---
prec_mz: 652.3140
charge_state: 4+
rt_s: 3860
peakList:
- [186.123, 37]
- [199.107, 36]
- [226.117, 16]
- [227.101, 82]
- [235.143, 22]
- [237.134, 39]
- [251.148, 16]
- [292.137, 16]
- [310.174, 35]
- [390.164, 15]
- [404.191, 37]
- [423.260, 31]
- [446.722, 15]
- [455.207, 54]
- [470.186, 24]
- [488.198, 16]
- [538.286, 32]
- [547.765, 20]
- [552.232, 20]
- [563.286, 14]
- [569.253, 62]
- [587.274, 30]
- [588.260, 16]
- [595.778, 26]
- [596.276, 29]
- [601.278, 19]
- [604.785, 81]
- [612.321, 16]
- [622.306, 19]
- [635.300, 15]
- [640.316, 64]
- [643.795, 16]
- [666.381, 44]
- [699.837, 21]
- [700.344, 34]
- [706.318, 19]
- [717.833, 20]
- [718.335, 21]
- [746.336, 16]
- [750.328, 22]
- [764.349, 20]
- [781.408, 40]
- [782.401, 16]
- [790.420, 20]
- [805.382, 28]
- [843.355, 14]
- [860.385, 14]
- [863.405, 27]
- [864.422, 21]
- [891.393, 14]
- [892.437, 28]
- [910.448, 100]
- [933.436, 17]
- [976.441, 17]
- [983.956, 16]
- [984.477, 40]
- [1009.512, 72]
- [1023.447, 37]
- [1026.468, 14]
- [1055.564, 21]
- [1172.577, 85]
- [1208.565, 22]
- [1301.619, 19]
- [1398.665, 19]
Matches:
1) GKW(diox)VHPEIDNPEYVEDKDLYK: 0.90
Modified residues: dioxidation on W3; Elemental formula: C118H172N28O39; Calculated monoisotopic mass: 2605.2336 Da; Precursor mass error: -2.6 ppm; Cleavages seen: 14 of 20; Protein match: Calreticulin (MEDL_18512, A0A8S3R7D4); Species: Mytilus edulis; Order taken from the database: G1-K2, V4-H5, P6-D9, Y20-K21
Matched peaks: 186.123 b2 | 199.107 int(PE-CO) | 227.101 int(PE) | 237.134 int(VH) | 310.174 y2 | 390.164 int(PEY) | 404.191 b3 | 423.260 y3 | 446.722 y7-H2O++ | 488.198 int(EDKD) | 538.286 y4 | 547.765 b9++ | 569.253 int(PEIDN) | 595.778 b10-H2O++ | 596.276 b10-NH3++ | 604.785 b10++ | 612.321 a5 | 622.306 b5-H2O | 640.316 b5 | 666.381 y5 | 699.837 y11++ | 700.344 y11++ isotope | 717.833 b12++ | 718.335 b12++ isotope | 781.408 y6 | 892.437 y7-H2O | 910.448 y7 | 983.956 y16++ | 1009.512 y8 | 1026.468 b17-NH3++ | 1172.577 y9 | 1208.565 b10 | 1301.619 y10 | 1398.665 y11

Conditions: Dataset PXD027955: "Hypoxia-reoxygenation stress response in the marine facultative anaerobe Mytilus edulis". Taxonomy: Mytilus edulis. Experimental condition: material: digestive gland mitochondria; extract: phosphoprotein enrichment; treatment: normoxic control. The proteins underwent trypsin digestion. The mass spectrometer was Q Exactive.